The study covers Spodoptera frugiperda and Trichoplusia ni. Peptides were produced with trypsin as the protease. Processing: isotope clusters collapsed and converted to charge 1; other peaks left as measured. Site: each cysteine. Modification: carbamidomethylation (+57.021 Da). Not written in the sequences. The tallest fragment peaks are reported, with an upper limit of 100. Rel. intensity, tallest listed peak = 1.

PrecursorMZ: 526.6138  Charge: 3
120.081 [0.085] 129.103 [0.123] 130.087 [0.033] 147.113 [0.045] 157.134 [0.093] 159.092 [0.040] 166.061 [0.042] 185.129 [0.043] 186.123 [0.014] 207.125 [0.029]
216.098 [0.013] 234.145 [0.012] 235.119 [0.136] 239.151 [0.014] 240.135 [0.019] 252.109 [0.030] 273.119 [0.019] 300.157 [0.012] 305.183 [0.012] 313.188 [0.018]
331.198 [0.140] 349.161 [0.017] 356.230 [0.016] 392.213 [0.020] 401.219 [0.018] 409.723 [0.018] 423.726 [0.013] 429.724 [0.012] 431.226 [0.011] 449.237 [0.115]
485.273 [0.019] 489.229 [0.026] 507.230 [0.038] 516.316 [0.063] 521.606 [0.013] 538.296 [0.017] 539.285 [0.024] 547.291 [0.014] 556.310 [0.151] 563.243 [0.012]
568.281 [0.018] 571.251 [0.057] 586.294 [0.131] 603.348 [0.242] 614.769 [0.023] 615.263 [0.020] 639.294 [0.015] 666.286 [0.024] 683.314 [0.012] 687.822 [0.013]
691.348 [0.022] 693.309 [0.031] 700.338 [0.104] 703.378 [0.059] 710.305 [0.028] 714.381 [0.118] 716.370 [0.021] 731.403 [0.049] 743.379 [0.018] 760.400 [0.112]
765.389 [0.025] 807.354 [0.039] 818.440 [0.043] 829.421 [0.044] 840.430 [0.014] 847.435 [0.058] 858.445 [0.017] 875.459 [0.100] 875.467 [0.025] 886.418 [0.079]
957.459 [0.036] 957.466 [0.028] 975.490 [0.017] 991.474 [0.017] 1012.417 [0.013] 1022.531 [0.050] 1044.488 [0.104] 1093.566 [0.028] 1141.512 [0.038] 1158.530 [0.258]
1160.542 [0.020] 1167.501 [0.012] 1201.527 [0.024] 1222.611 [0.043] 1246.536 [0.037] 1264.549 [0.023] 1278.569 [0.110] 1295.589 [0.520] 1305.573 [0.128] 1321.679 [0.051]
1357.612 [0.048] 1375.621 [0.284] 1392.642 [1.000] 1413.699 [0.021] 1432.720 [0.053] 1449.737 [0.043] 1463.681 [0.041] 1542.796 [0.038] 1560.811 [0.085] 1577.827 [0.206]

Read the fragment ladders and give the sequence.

Precursor at m/z 526.6138 and 3+, hence neutral mass 1576.820 Da.

y ions: C-terminus first, starting mass water plus a proton (19.018):
y1 147.113: +128.095 = K
y2 234.145: +87.032 = S
y3 331.198: +97.053 = P
y5 516.316: +185.118 = tentatively G + K, order unknown
y6 603.348: +87.032 = S
y7 731.403: +128.055 = Q
y8 818.440: +87.037 = S
y9 875.459: +57.019 = G
y10 1022.531: +147.072 = F
y11 1093.566: +71.035 = A
y12 1222.611: +129.045 = E
y13 1321.679: +99.068 = V
y14 1449.737: +128.058 = Q
From the end of the y ladder to the whole peptide (MH+): 128.09 = K

b fragments, read from the N-terminus, starting with one proton (1.007):
b 356.230: +355.223 = an open gap
b 485.273: +129.043 = E
b 556.310: +71.037 = A
b 703.378: +147.068 = F
b 760.400: +57.022 = G
b 847.435: +87.035 = S
b 975.490: +128.055 = Q

Combined: KQVEAFGSQS{185.118}PSK. These steps give only the mass of each gap.

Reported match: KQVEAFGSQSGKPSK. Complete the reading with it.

185.118 = GK (calculated 185.116)
Total: 1576.821 Da calculated, 1576.820 Da from the precursor.

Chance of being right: 99%
Annotated peaks: 147.113 y1; 234.145 y2; 331.198 y3; 516.316 y5; 603.348 y6; 731.403 y7; 818.440 y8; 409.723 y8++; 875.459 y9; 1022.531 y10; 1093.566 y11; 547.291 y11++; 1222.611 y12; 1321.679 y13; 1449.737 y14; 356.230 b3; 485.273 b4; 556.310 b5; 703.378 b6; 760.400 b7; 847.435 b8; 975.490 b9; 716.370 b14++; 129.103 y1-H2O; 130.087 y1-NH3; 313.188 y3-H2O; 714.381 y7-NH3; 429.724 y9-NH3++; 1432.720 y14-NH3; 239.151 b2-H2O; 240.135 b2-NH3; 120.081 b2-H2O++; 538.296 b5-H2O; 539.285 b5-NH3; 743.379 b7-NH3; 829.421 b8-H2O; 1577.827 precursor; 273.119 internal-GSQ; 300.157 internal-VEA; 401.219 internal-QSGK